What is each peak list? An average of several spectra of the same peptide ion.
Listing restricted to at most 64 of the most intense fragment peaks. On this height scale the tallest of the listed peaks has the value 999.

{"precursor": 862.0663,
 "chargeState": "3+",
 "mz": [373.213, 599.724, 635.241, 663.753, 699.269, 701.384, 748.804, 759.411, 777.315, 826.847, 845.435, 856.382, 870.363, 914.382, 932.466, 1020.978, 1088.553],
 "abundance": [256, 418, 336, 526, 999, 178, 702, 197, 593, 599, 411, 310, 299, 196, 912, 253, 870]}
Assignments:
ion	m/z
b14 2+	699.269
y10	932.466
y12	1088.553
b15 2+	748.804
b17 2+	826.847
b16 2+	777.315
b13 2+	663.753
b11 2+	599.724
y9	845.435
b12 2+	635.241
parent-NH3 3+	856.382
b18 2+	870.363
y3	373.213
y7	701.384
Sequence: (ac)-MFSHGADSAHDAGAVGVSSGGATVPTR
P(correct): 90%
Mods: acetylation on the N-terminus | Calculated mass: 2583.1772 Da

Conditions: Source organism: Zea mays. Fragmentation by CID.